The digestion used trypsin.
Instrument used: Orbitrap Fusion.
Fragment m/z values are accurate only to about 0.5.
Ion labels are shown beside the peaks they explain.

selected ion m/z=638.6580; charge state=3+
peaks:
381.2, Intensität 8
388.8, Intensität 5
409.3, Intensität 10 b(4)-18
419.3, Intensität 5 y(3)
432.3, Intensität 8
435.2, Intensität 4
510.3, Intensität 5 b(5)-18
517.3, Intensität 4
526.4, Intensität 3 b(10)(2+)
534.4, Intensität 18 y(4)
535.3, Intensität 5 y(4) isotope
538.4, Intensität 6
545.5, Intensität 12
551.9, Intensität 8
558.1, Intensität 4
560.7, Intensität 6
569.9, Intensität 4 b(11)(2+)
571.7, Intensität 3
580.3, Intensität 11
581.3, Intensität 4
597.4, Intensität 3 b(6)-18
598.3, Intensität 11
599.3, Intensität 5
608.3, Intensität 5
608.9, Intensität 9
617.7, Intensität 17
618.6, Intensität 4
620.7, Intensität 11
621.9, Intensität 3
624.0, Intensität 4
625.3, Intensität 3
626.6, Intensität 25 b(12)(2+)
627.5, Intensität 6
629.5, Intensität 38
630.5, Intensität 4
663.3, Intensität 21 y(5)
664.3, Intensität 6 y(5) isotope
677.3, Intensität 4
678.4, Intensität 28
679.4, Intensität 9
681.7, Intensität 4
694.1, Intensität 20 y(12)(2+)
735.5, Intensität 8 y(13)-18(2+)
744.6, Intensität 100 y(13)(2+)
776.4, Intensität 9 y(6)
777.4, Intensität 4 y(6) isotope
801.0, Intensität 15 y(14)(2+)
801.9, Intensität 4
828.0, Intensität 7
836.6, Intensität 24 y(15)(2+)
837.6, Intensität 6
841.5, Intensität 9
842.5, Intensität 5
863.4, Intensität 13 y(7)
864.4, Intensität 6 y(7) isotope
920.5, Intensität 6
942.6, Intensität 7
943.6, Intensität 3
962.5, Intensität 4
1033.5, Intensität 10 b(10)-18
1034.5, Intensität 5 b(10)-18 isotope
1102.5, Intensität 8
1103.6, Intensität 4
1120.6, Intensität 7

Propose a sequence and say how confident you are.
- ELAITSDHALSLEDFPR | 0.99

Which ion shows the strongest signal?
It is y(13)(2+) at m/z 744.6: the last 13 residues (TSDHALSLEDFPR), charge 2+.

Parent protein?
FAD/NAD(P)-binding domain-containing protein (KP509_09G034100, A0A8T2U3R4), residues 146 to 162.

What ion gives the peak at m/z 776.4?
mz=776.4; ion=y(6); description=the last 6 residues (LEDFPR), charge 1+